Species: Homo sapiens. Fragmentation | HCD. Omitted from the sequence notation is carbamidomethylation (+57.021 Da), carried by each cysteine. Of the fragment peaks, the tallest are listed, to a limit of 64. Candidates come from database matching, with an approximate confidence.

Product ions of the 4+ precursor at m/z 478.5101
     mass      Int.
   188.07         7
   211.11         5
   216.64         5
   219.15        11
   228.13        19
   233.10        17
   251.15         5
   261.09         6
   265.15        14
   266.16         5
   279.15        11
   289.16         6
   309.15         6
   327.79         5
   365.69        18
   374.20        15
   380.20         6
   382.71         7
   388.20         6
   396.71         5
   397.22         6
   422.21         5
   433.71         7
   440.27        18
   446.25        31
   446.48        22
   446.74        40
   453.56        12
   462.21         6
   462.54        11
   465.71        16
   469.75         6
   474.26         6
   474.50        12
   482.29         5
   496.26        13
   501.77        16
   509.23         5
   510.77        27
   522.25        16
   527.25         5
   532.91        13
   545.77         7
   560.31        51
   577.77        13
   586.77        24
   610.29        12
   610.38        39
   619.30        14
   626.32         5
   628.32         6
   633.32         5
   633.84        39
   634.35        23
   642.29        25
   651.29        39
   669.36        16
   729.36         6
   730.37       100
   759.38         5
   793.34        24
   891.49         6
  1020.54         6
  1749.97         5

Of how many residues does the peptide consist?
The peptide is 17 residues long.

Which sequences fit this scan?
1. HKPPNAFVEGSHGIHRK (confident)

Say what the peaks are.
266.16: b_2 | 279.15: b_5-NH3^2+ | 380.20: internal PPNA | 388.20: b_7-NH3^2+ | 396.71: b_7^2+ | 440.27: y_3 | 446.25: b_8^2+ | 453.56: b_13^3+ | 474.26: precursor-NH3^4+ | 474.50: precursor-NH3^4+ isotope | 501.77: b_9-H2O^2+ | 510.77: b_9^2+ | 560.31: y_10^2+ | 610.38: y_5 | 628.32: b_6-NH3 | 633.84: y_11^2+ | 669.36: y_12^2+ | 891.49: b_8 | 1020.54: b_9